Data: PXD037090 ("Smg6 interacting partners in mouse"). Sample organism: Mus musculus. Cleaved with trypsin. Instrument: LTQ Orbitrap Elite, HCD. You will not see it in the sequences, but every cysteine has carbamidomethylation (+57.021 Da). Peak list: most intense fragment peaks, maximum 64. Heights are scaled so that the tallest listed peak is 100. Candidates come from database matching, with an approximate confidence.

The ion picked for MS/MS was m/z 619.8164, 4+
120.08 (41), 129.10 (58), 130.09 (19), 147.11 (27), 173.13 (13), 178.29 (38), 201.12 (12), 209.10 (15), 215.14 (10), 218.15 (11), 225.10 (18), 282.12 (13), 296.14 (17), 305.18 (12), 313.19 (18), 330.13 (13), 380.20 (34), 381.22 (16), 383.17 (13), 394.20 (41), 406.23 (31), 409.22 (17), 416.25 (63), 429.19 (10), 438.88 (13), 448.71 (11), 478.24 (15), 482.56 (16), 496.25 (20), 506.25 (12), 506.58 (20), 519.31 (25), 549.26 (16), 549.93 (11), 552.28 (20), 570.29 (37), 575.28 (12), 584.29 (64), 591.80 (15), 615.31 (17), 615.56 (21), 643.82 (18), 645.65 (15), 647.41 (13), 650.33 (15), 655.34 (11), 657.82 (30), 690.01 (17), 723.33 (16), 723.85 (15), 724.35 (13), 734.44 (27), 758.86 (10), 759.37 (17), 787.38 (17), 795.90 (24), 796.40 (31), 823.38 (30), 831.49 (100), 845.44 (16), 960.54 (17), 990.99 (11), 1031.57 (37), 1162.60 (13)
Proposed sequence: LSAHSPGHVSGHFMAEPSKITSAK - confident
Precursor error: +1.5 ppm
Species: Mus musculus
Ions assigned:
ion	m/z
y8	831.49
b12^2	584.29
y8^2	416.25
y1-H2O	129.10
immonium F	120.08
b8^2	394.20
y10	1031.57
y4	406.23
y15^2+i	796.40
b13^2	657.82
b16^2	823.38
y1	147.11
y7	734.44
y5	519.31
y15^2	795.90
prec-NH3^4	615.56
b15^3+i	506.58
b5	496.25
y1-NH3	130.09
int(PSK)	313.19
int(HS)	225.10
b8	787.38
prec-H2O^4	615.31
b4	409.22
y20^3	690.01
int(SAH)	296.14
y9	960.54
a4	381.22
b14^3	482.56
y16^2	845.44
b14^2	723.33
b16^3	549.26
int(AH)	209.10
b7	650.33
b5-H2O	478.24
int(SAHS)	383.17
a2	173.13
y6	647.41
b13^3	438.88
int(SGH)	282.12
y11	1162.60
y3	305.18
b12-H2O^2	575.28
b15^3	506.25
b2	201.12
y2	218.15
y12^2	655.34
y19^2	990.99
b15^2	758.86
int(SGHF)	429.19
int(IT)	215.14